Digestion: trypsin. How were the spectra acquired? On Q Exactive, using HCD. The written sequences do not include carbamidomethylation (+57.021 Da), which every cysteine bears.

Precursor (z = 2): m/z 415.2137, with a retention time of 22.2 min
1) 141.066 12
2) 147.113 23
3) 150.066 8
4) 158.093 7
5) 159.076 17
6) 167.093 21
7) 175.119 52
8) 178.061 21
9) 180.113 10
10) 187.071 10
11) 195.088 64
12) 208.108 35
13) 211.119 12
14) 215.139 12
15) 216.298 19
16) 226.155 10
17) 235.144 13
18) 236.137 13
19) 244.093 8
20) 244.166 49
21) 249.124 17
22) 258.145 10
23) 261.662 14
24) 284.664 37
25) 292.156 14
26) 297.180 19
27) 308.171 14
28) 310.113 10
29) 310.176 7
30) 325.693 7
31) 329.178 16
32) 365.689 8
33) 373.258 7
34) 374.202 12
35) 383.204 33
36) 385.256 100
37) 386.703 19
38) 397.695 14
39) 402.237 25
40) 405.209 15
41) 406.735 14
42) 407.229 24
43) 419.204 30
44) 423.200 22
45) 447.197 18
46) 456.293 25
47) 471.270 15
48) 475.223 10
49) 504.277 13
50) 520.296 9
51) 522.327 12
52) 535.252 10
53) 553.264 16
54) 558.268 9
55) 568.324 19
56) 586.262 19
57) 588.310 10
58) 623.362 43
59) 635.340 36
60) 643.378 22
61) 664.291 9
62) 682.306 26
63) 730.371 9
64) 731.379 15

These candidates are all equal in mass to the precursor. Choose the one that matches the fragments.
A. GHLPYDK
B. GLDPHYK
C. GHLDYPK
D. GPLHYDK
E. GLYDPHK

It is C, GHLDYPK. Number of matched b and y ions: 5 for A, 3 for B, 9 for C, 2 for D and 2 for E.

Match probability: 99%
What each peak is: 147.113: y1 | 167.093: a2 | 195.088: b2 | 226.155: y2-H2O | 244.166: y2 | 308.171: b3 | 386.703: y6++ | 407.229: y3 | 423.200: b4 | 558.268: a5 | 586.262: b5 | 635.340: y5